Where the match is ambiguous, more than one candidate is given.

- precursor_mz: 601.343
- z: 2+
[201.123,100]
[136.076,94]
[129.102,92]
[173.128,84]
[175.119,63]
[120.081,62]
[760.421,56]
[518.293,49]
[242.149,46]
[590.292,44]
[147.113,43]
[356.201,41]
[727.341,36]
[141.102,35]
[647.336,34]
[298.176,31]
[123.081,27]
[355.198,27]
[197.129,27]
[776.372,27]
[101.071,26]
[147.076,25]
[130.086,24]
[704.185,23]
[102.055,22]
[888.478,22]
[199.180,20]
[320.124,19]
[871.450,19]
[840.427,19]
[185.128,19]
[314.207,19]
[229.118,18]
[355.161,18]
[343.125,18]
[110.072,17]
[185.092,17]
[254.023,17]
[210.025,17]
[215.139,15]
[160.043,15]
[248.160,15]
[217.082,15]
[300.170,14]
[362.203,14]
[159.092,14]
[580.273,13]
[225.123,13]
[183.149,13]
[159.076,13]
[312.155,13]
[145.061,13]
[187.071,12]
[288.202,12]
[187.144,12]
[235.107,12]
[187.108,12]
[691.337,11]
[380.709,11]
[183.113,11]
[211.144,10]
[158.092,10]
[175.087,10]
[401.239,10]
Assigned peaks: 147.113 (y1 +K); 248.160 (y2 +T); 362.203 (y3 +N); 518.293 (y5 +GV); 647.336 (y6 +E); 760.421 (y7 +I); 380.709 (y7^2); 888.478 (y8 +Q); 201.123 (b2 +SL); 314.207 (b3 +I); 129.102 (y1-H2O); 130.086 (y1-NH3); 871.450 (y8-NH3); 183.113 (b2-H2O); 173.128 (a2); 101.071 (imm. Q); 102.055 (imm. E)
Sequence: SLIQIEGVNTK
ID confidence: 99%
Could also be: none close
Modified residues: none
Chemical formula: C52H92N14O18
Monoisotopic mass: 1200.6714 Da
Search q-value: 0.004

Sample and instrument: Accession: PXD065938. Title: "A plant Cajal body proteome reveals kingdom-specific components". Material from Nicotiana benthamiana was analysed. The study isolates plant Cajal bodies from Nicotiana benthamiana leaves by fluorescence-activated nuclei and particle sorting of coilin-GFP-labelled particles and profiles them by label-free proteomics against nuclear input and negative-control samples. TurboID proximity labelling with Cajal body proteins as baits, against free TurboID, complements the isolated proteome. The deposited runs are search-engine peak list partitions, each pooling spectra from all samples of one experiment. The sample: material: leaf; extract: streptavidin-enriched biotinylated proteins; treatment: biotin labelling; method: Q Exactive HF, top7; pooled peak list. The peptides result from digestion with trypsin. These are deconvoluted peaks, so an ion of higher charge, the precursor included, can appear at its 1+ m/z.